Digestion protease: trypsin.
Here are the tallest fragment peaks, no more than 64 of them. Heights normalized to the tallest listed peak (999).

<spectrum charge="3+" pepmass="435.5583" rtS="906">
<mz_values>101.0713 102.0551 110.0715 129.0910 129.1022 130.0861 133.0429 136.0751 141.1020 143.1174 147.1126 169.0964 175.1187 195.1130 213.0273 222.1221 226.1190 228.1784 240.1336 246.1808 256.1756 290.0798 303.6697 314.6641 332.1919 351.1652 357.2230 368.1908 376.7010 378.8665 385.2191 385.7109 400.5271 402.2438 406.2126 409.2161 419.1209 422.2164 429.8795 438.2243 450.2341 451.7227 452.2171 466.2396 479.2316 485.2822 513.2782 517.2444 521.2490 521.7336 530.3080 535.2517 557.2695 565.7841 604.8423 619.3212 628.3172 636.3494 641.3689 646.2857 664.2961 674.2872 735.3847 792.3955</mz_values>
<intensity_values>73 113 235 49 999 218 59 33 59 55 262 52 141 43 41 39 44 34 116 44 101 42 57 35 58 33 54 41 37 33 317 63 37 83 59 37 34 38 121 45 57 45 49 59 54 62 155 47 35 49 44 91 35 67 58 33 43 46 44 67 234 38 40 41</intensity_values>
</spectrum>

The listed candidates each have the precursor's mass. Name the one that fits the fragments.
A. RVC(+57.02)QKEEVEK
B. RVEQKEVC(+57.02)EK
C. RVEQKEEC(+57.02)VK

C, namely RVEQKEEC(+57.02)VK.

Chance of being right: 99%
Peak assignments:
* 147.1126 = y1 +K
* 246.1808 = y2 +V
* 406.2126 = y3 +C(+57.02)
* 535.2517 = y4 +E
* 664.2961 = y5 +E
* 792.3955 = y6 +K
* 256.1756 = b2 +RV
* 385.2191 = b3 +E
* 513.2782 = b4 +Q
* 641.3689 = b5 +K
* 385.7109 = b6^2 +E
* 450.2341 = b7^2 +E
* 129.1022 = y1-H2O
* 130.0861 = y1-NH3
* 517.2444 = y4-H2O
* 646.2857 = y5-H2O
* 451.7227 = y7-H2O^2
* 452.2171 = y7-NH3^2
* 565.7841 = y9-H2O^2
* 368.1908 = b3-NH3
* 376.7010 = b6-H2O^2
* 521.2490 = b8-H2O^2
* 521.7336 = b8-NH3^2
* 228.1784 = a2
* 357.2230 = a3
* 485.2822 = a4
* 429.8795 = prec-NH3^3
* 290.0798 = internal-EC(+57.02)
* 419.1209 = internal-EEC(+57.02)
* 101.0713 = Q immonium
* 102.0551 = E immonium
* 133.0429 = C(cam) immonium